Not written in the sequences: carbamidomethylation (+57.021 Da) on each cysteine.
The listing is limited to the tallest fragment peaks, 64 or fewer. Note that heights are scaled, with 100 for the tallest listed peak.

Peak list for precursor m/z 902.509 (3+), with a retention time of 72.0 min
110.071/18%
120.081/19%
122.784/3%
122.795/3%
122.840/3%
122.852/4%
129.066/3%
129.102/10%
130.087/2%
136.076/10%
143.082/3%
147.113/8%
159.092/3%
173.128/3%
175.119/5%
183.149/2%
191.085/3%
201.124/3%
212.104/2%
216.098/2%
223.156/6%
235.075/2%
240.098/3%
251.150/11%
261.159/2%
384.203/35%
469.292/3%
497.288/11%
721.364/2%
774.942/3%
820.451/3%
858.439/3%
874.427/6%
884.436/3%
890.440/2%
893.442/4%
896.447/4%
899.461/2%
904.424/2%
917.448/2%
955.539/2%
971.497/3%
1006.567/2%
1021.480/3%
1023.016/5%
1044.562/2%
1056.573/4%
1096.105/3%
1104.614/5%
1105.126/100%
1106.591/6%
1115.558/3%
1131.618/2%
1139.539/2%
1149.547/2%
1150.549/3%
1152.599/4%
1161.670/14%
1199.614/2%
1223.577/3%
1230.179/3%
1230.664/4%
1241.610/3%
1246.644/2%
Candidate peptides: {"VFHLPTTTFIGGQEPALPLREIIR": 0.90}
Bonds covered: 8 of 23
From protein: 2-oxoglutarate dehydrogenase complex component E1 (Ogdh, Q60597)
Protein positions: 185-208
Stretches of unproven order: V1-F2, T8-F9, G11-I23
Peak annotations:
110.071/18% immonium H
120.081/19% immonium F
122.784/3% n/a
122.795/3% n/a
122.840/3% n/a
122.852/4% n/a
129.066/3% n/a
129.102/10% n/a
130.087/2% n/a
136.076/10% n/a
143.082/3% n/a
147.113/8% n/a
159.092/3% n/a
173.128/3% n/a
175.119/5% y1
183.149/2% n/a
191.085/3% n/a
201.124/3% n/a
212.104/2% n/a
216.098/2% n/a
223.156/6% int. HL-CO
235.075/2% n/a
240.098/3% n/a
251.150/11% int. HL
261.159/2% int. FI
384.203/35% b3
469.292/3% a4
497.288/11% b4
721.364/2% n/a
774.942/3% y14++
820.451/3% n/a
858.439/3% n/a
874.427/6% n/a
884.436/3% n/a
890.440/2% n/a
893.442/4% n/a
896.447/4% n/a
899.461/2% n/a
904.424/2% n/a
917.448/2% n/a
955.539/2% y17++
971.497/3% n/a
1006.567/2% n/a
1021.480/3% n/a
1023.016/5% n/a
1044.562/2% b9
1056.573/4% y19++
1096.105/3% y20-H2O++
1104.614/5% n/a
1105.126/100% y20++
1106.591/6% n/a
1115.558/3% n/a
1131.618/2% n/a
1139.539/2% n/a
1149.547/2% n/a
1150.549/3% n/a
1152.599/4% n/a
1161.670/14% y21++
1199.614/2% n/a
1223.577/3% n/a
1230.179/3% y22++
1230.664/4% n/a
1241.610/3% n/a
1246.644/2% n/a

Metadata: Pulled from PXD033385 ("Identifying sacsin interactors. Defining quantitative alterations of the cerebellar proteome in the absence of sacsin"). Species in the dataset: Homo sapiens and Mus musculus. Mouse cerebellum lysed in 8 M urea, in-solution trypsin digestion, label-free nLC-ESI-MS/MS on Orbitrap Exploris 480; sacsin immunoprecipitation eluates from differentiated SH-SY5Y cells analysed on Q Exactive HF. The sample: strain: C57BL/6; material: cerebellum; genotype: Sacs knockout; extract: whole tissue lysate (8 M urea); method: Orbitrap Exploris 480. Enzymatic digestion was performed using trypsin. Peptides were fragmented with HCD.